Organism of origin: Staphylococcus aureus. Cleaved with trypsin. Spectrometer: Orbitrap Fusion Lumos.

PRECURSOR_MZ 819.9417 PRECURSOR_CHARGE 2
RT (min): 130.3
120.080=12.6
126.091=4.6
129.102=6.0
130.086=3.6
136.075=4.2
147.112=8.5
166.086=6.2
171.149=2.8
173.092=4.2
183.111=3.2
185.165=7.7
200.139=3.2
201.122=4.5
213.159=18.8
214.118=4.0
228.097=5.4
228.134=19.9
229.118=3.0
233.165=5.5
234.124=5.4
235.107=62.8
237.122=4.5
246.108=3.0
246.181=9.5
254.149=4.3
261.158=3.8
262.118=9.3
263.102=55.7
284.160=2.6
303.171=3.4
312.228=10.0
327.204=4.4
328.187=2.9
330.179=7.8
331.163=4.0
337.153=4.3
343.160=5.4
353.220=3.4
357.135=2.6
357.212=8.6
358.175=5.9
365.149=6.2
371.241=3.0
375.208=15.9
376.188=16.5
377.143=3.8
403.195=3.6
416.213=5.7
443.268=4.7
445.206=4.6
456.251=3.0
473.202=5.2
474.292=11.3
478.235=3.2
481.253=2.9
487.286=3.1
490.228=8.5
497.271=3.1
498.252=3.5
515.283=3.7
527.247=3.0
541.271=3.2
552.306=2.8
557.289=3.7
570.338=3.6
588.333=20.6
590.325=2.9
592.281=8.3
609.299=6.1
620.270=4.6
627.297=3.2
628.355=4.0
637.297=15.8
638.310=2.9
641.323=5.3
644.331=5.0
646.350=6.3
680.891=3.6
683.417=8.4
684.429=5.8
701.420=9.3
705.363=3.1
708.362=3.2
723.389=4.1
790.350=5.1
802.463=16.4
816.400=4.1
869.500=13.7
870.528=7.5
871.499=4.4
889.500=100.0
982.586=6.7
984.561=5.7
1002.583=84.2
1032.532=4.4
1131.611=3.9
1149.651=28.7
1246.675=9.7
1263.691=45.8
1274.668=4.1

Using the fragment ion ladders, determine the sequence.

Precursor (2+) at m/z 819.9417: neutral mass 1637.869 Da.

y ions in order from the C-terminus, measured from water plus a proton (19.018):
y1 147.112: +128.094 = K
y2 246.181: +99.069 = V
y4 474.292: +228.111 = possibly D + L/I, or E + V, or M + P (order not shown)
y5 588.333: +114.041 = N
y6 701.420: +113.087 = L/I
y7 802.463: +101.043 = T
y8 889.500: +87.037 = S
y9 1002.583: +113.083 = L/I
y10 1149.651: +147.068 = F
y11 1263.691: +114.040 = N
From the last y ion to the whole peptide (MH+): 375.19 = an unresolved gap

The b-ion series, read from the N-terminus, with a start of 1.007 (one proton):
b2 263.102: +262.095 = possibly D + F, or M + M (order not shown)
b3 376.188: +113.086 = L/I
b4 490.228: +114.040 = N
b5 637.297: +147.069 = F

The steps fix <262.095>LNFLSTLN<228.111>VK, where a mass stands for residues that they leave open. Each L may be isoleucine.

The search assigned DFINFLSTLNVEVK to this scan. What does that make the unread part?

Gap 262.095 -> DF (262.095)
Gap 228.111 -> VE (228.111)
Its calculated mass is 1637.866 Da, and the precursor gives 1637.869.

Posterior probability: 99%
Fragment assignments:
m/z 889.500: y8
m/z 1002.583: y9
m/z 235.107: a2
m/z 263.102: b2
m/z 1263.691: y11
m/z 1149.651: y10
m/z 588.333: y5
m/z 228.134: int. IN
m/z 376.188: b3
m/z 802.463: y7
m/z 637.297: b5
m/z 120.080: immonium F
m/z 474.292: y4
m/z 1246.675: y11-17
m/z 246.181: y2
m/z 262.118: int. NF
m/z 701.420: y6
m/z 357.212: y3-18
m/z 147.112: y1
m/z 490.228: b4
m/z 609.299: a5
m/z 129.102: y1-18
m/z 358.175: b3-18
m/z 416.213: int. STLN
m/z 233.165: int. FI-28
m/z 234.124: int. NF-28
m/z 343.160: int. NVE
m/z 473.202: b4-17
m/z 620.270: b5-17
m/z 201.122: int. LS
m/z 327.204: int. LNV
m/z 214.118: int. NV
m/z 261.158: int. FI
m/z 130.086: y1-17
m/z 200.139: int. IN-28
m/z 183.111: int. LS-18
m/z 229.118: int. VE
m/z 328.187: int. VEV